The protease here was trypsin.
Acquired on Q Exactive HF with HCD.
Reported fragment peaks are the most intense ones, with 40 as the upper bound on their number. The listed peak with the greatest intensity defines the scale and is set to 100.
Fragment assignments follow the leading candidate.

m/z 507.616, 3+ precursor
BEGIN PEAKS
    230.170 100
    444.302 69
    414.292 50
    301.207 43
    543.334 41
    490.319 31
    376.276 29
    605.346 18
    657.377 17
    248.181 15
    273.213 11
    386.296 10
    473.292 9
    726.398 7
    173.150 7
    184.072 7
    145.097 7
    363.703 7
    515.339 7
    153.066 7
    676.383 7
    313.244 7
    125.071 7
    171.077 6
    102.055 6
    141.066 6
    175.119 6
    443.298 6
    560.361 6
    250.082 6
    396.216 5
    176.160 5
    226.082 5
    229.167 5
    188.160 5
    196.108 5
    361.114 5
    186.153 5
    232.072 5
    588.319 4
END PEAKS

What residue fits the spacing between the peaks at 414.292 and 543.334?
That is a gap of 129.042, so it matches glutamate (E) (residue mass 129.043).

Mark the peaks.
102.055 (Imm-E); 230.170 (intact tag); 273.213 (a1); 301.207 (b1); 376.276 (y1); 386.296 (a2); 414.292 (b2); 473.292 (y2-NH3); 490.319 (y2); 515.339 (a3); 543.334 (b3); 588.319 (y3-NH3); 605.346 (y3); 657.377 (b4); 676.383 (y4); 726.398 (b5-H2O)

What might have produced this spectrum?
{"[+229.1629]-AIENSTADNK[+229.1629]": "99%"}

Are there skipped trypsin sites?
No missed cleavages.